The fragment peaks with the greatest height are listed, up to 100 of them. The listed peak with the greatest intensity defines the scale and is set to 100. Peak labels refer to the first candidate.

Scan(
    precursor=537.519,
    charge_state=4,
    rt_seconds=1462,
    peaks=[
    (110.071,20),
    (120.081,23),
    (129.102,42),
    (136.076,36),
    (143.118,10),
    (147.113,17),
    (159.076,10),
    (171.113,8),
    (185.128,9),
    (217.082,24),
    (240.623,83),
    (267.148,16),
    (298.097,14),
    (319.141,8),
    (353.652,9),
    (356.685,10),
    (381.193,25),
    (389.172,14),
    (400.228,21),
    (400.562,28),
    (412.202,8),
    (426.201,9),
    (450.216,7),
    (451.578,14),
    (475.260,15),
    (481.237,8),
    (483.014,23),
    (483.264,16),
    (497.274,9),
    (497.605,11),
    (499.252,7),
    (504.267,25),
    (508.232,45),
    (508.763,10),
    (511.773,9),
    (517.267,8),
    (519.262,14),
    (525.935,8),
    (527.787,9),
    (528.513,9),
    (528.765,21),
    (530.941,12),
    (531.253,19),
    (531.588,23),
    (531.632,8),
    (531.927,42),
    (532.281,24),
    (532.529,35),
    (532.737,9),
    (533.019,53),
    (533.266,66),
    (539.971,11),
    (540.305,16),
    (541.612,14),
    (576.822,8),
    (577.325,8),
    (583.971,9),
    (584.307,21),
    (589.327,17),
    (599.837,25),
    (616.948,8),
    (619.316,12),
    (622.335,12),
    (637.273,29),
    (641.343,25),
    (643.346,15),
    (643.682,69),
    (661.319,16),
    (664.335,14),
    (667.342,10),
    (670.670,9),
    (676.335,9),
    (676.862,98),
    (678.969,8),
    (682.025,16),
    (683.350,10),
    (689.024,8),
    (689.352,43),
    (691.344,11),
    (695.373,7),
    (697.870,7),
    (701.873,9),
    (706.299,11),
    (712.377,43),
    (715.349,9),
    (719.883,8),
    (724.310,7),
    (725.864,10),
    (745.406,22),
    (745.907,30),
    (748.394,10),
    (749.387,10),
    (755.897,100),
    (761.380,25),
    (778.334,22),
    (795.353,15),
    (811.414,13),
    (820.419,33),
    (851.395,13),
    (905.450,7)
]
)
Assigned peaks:
mz,ion
147.113,y1
576.822,y9++
641.343,y10++
676.862,y11++
451.578,y11+++
712.377,y12++
475.260,y12+++
755.897,y13++
504.267,y13+++
820.419,y14++
670.670,y17+++
298.097,b2
508.232,b4
637.273,b5
319.141,b5++
724.310,b6
795.353,b7
129.102,y1-H2O
811.414,y14-H2O++
706.299,b6-H2O
353.652,b6-H2O++
389.172,b7-H2O++
533.019,p-H2O++++
533.266,p-NH3++++
110.071,H immonium
577.325,y9++ isotope
First choice: HC[Carbamidomethyl]PIESAAEEHQEKLLQK, confident
Molecular formula: C91H147N27O31S; Calculated monoisotopic mass: 2146.0477 Da; Precursor neutral mass: 2146.047 Da; Order taken from the database: P3-I4, E10-Q17

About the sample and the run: Sample details: run type: standard. Acquired with HCD fragmentation. Source: synthetic peptides.